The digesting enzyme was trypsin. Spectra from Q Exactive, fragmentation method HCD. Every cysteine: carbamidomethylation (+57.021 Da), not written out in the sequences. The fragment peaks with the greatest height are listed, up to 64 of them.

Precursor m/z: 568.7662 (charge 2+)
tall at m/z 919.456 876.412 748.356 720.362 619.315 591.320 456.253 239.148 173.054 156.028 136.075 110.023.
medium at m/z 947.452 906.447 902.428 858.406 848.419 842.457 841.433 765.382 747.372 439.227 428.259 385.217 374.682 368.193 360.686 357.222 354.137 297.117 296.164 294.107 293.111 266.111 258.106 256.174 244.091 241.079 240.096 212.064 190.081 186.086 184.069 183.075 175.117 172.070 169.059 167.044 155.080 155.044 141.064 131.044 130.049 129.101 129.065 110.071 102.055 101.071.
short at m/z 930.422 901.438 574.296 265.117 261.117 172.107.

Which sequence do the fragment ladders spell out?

With a charge of 2+, the precursor at m/z 568.7662 amounts to 1135.518 Da as a neutral molecule.

b series, N-terminal end first, starting from the mass of a proton (1.007):
b2 256.174: +255.167 = tentatively R + V, order unknown
b3 385.217: +129.043 = E
b4 456.253: +71.036 = A
b5 619.315: +163.062 = Y
b6 748.356: +129.041 = E
b7 876.412: +128.056 = Q
b8 947.452: +71.040 = A
Mass difference, last b ion to MH+ minus H2O: 171.06 = tentatively G + N, order unknown

Result: [gap 255.167]EAYEQA[gap 171.06], incomplete where a mass is shown.

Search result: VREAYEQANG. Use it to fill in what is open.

255.167 Da is VR, whose residues add up to 255.170.
171.06 Da is NG, whose residues add up to 171.064.
The whole peptide comes to 1135.526 Da, against 1135.518 measured.

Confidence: almost certain, 99%
Interpreted peaks: 748.36 b6 | 619.32 b5 | 136.08 imm Y | 876.41 b7 | 919.46 a8 | 591.32 a5 | 456.25 b4 | 173.05 y2-NH3 | 720.36 a6 | 239.15 b2-NH3 | 190.08 y2 | 947.45 b8 | 240.10 internal EQ-H2O | 848.42 a7 | 102.06 imm E | 101.07 imm Q | 244.09 y3-NH3 | 256.17 b2 | 186.09 internal AN | 374.68 b6++ | 428.26 a4 | 385.22 b3 | 368.19 b3-NH3 | 293.11 internal YE | 439.23 b4-NH3 | 357.22 a3 | 258.11 internal EQ | 858.41 b7-H2O | 172.07 y2-H2O | 265.12 internal YE-CO | 261.12 y3 | 930.42 b8-NH3